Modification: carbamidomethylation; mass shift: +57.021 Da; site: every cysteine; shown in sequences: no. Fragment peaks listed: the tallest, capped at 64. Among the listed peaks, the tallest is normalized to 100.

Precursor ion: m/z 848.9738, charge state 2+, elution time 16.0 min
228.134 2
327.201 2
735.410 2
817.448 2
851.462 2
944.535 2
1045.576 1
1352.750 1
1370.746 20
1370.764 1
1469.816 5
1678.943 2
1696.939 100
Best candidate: INVPEVTKPLSVSDAK
How sure: fairly high
Modifications: none
Elemental formula: C75H129N19O25
Theoretical neutral mass: 1695.9407 Da
Matched intensity: 94%
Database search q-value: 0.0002
Protein match: Regulatory protein, FmdB family (Amuc_0556, B2UP24)
Protein positions: 53-68
Taxon: Akkermansia muciniphila
Measured neutral mass: 1695.933 Da
Ions assigned: 228.134: b2, 327.201: b3, 735.410: y14++, 944.535: y9, 1045.576: y10, 1370.746: y13, 1469.816: y14, 1696.939: p

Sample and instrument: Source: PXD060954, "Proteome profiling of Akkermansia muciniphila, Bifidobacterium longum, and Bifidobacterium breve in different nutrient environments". Source species: Akkermansia muciniphila ATCC BAA-835. Recorded for this sample: strain: ATCC BAA-835; treatment: monoculture; medium: BHI base medium; material: cell pellet; time: 24 h. Proteolysis was carried out with trypsin. The spectra were recorded on timsTOF Pro.